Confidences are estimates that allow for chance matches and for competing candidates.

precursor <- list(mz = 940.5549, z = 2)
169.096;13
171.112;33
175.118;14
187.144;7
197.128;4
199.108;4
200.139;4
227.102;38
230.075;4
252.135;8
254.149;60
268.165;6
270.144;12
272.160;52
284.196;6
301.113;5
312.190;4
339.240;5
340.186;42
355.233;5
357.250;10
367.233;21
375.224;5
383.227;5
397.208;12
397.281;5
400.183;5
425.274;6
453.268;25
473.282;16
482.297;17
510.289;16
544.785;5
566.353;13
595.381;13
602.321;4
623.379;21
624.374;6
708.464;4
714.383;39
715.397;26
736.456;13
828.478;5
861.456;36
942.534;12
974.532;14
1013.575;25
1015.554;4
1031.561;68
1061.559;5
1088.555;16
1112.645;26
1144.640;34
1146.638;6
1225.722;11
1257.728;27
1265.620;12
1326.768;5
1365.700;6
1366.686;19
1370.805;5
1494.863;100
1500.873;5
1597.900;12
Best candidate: IGLPEILLGIFPGGGGTIR
Reliability: 0.99
Chemical formula: C88H146N22O23; Monoisotopic mass: 1879.0931 Da; Mass error: +1.1 ppm; Explained intensity: 54%; Cleavages seen: 10 of 18; Taxon: Ruegeria pomeroyi
Interpreted peaks:
169.096;13 "?"
171.112;33 "b2"
175.118;14 "y1"
187.144;7 "?"
197.128;4 "?"
199.108;4 "?"
200.139;4 "?"
227.102;38 "?"
230.075;4 "?"
252.135;8 "?"
254.149;60 "internal GTI-18"
268.165;6 "internal GLP"
270.144;12 "?"
272.160;52 "internal GTI"
284.196;6 "b3"
301.113;5 "?"
312.190;4 "?"
339.240;5 "?"
340.186;42 "internal LPE"
355.233;5 "?"
357.250;10 "?"
367.233;21 "?"
375.224;5 "?"
383.227;5 "?"
397.208;12 "internal GLPE"
397.281;5 "internal ILLG"
400.183;5 "?"
425.274;6 "?"
453.268;25 "internal LPEI"
473.282;16 "?"
482.297;17 "a5"
510.289;16 "b5"
544.785;5 "?"
566.353;13 "internal PEILL"
595.381;13 "a6"
602.321;4 "?"
623.379;21 "b6"
624.374;6 "?"
708.464;4 "a7"
714.383;39 "y8"
715.397;26 "?"
736.456;13 "b7"
828.478;5 "?"
861.456;36 "y9"
942.534;12 "?"
974.532;14 "y10"
1013.575;25 "?"
1015.554;4 "?"
1031.561;68 "y11"
1061.559;5 "?"
1088.555;16 "?"
1112.645;26 "?"
1144.640;34 "y12"
1146.638;6 "?"
1225.722;11 "?"
1257.728;27 "y13"
1265.620;12 "?"
1326.768;5 "?"
1365.700;6 "?"
1366.686;19 "?"
1370.805;5 "y14"
1494.863;100 "?"
1500.873;5 "?"
1597.900;12 "?"

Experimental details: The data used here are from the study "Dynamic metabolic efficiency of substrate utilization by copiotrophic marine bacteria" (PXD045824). Species listed for the study: Alteromonas macleodii and Ruegeria pomeroyi DSS-3. Experimental condition: strain: DSS-3; material: cells; medium: acetate. The peptides come from proteins digested with trypsin. MS/MS acquired on Orbitrap Fusion.